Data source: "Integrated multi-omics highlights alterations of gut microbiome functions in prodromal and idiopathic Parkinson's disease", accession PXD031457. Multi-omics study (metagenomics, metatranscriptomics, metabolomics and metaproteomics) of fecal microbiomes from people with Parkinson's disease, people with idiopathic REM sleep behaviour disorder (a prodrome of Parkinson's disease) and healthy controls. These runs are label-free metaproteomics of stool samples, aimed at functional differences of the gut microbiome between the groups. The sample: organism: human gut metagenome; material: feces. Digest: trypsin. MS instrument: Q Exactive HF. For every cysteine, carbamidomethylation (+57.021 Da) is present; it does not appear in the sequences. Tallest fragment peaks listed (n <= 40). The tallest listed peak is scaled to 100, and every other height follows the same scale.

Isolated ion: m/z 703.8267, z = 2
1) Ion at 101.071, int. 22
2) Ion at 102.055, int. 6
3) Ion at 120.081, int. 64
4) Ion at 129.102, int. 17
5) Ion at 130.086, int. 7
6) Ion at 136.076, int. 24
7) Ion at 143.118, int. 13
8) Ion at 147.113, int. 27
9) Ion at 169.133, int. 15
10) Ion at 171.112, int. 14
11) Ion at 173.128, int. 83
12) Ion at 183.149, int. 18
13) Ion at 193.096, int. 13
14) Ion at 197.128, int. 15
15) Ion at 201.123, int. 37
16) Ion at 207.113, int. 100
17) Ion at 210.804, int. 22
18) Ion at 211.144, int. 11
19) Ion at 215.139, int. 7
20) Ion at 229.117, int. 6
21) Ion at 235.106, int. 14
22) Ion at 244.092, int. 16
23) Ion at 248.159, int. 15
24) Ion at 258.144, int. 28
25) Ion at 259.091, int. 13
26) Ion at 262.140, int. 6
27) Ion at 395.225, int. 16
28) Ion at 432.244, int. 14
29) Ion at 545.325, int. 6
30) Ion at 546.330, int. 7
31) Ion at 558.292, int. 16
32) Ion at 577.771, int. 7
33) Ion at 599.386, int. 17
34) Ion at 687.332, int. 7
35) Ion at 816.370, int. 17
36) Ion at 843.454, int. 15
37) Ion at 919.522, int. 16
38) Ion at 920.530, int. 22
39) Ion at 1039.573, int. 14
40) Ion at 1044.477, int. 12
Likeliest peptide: SFQDIEEYFTK
Est. probability: 99%
PTMs: none; Precursor mass error: -0.9 ppm; Matched intensity: 55%; Backbone bonds with an ion: 8 of 10; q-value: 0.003; Precursor neutral mass: 1405.639 Da
Marked peaks: immonium Q (101.071), immonium E (102.055), immonium F (120.081), y1-H2O (129.102), y1-NH3 (130.086), immonium Y (136.076), y1 (147.113), int(DI-CO) (201.123), a2 (207.113), int(DI) (229.117), b2 (235.106), int(QD) (244.092), y2 (248.159), int(EE) (259.091), y3 (395.225), y4 (558.292), y9-H2O^2+ (577.771), y5 (687.332), y6 (816.370), y8 (1044.477)